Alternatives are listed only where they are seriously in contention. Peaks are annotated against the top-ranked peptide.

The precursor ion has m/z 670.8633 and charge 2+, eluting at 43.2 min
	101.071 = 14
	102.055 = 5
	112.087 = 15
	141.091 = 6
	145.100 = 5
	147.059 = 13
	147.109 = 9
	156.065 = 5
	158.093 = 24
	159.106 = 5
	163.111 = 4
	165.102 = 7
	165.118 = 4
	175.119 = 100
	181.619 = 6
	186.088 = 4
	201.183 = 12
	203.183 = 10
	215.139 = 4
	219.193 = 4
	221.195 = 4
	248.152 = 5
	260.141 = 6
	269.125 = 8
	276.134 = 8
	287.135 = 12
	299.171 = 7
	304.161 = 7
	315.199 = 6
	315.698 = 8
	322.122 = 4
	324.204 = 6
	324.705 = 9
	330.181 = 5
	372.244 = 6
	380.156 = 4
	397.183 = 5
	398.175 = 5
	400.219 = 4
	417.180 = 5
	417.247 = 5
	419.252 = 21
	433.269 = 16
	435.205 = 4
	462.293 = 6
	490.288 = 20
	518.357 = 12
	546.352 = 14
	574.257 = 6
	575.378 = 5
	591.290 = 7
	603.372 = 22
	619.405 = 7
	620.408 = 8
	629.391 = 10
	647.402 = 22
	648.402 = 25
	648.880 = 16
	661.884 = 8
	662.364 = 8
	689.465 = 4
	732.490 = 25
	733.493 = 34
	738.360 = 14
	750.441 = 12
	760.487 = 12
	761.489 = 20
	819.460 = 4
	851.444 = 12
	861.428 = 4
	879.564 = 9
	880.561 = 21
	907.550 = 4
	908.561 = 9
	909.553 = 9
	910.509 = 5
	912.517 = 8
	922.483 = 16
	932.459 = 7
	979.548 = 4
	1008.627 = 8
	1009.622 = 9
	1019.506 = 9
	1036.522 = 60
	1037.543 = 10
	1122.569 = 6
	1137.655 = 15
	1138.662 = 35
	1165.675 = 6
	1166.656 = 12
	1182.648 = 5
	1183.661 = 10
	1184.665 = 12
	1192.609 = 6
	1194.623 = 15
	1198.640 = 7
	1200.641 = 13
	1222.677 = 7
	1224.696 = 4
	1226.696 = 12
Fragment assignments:
175.119: y1 +R
304.161: y2 +E
417.247: y3 +L
591.290: y4 +C[Propionamide]
738.360: y5 +F
851.444: y6 +L
922.483: y7 +A
419.252: b1 +[iTRAQ8plex]-N
490.288: b2 +A
603.372: b3 +L
750.441: b4 +F
158.093: y1-NH3
287.135: y2-NH3
400.219: y3-NH3
574.257: y4-NH3
462.293: a2
575.378: a3
662.364: precursor-NH3(2+)
417.180: int. C[Propionamide]LE
435.205: int. LFC[Propionamide]
102.055: imm E
112.087: imm R-NH3
Proposed peptide: [iTRAQ8plex]-NALFC[Propionamide]LER (confidence 0.90)
Formula: C52[13C]7H97N16[15N]O16S | Monoisotopic mass: 1339.7225 Da | Intensity explained: 29% | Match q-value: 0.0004

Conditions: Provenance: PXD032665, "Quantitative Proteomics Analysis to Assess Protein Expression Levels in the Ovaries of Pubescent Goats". The sample analysed here came from Capra hircus. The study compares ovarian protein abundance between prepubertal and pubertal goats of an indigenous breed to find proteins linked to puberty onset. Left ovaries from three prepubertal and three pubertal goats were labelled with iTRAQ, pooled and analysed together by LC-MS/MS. Protein digestion was performed with trypsin. Tandem mass spectra were obtained on Q Exactive HF.